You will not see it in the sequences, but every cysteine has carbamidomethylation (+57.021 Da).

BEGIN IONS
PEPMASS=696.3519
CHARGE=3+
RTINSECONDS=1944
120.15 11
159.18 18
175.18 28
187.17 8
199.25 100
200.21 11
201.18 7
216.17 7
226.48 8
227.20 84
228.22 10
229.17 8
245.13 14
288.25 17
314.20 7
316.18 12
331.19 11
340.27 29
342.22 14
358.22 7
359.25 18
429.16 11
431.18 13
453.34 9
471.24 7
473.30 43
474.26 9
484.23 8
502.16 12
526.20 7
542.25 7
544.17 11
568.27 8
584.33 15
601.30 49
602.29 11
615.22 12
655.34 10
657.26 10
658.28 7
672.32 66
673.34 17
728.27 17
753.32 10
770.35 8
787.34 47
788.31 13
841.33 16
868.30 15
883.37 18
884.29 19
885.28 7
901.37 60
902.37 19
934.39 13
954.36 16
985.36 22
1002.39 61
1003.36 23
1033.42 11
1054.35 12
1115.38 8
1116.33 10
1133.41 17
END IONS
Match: LIILDEADAMTNDAQNALR
Confidence: 99%
Modified residues: none; Calculated monoisotopic mass: 2086.0365 Da; Mass error: -1.2 ppm; Bonds covered: 14 of 18; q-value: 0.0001; Species: Drosophila melanogaster; Measured neutral mass: 2086.034 Da; Order taken from the database: E6-A9
Peak annotations: y(1) at 175.18; a(2) at 199.25; b(2) at 227.20; y(2) at 288.25; b(3) at 340.27; y(3)-17 at 342.22; y(3) at 359.25; b(4) at 453.34; y(4) at 473.30; y(4) isotope at 474.26; y(9)^2+ at 502.16; b(5) at 568.27; y(5)-17 at 584.33; y(5) at 601.30; y(5) isotope at 602.29; y(6)-17 at 655.34; y(6) at 672.32; y(6) isotope at 673.34; y(7)-17 at 770.35; y(7) at 787.34; y(7) isotope at 788.31; b(8) or y(8)-18 at 883.37; y(8)-17 at 884.29; y(8)-17 isotope at 885.28; y(8) at 901.37; y(8) isotope at 902.37; b(9) at 954.36; y(9) at 1002.39; y(9) isotope at 1003.36; y(10)-18 at 1115.38; y(10) at 1133.41

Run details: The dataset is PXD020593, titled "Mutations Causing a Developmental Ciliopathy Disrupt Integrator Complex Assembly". The study's record names Drosophila melanogaster and Homo sapiens. Recorded for this sample: strain: S2. The sample was digested using trypsin. MS used: Orbitrap Fusion. Fragment m/z values are accurate only to about 0.5.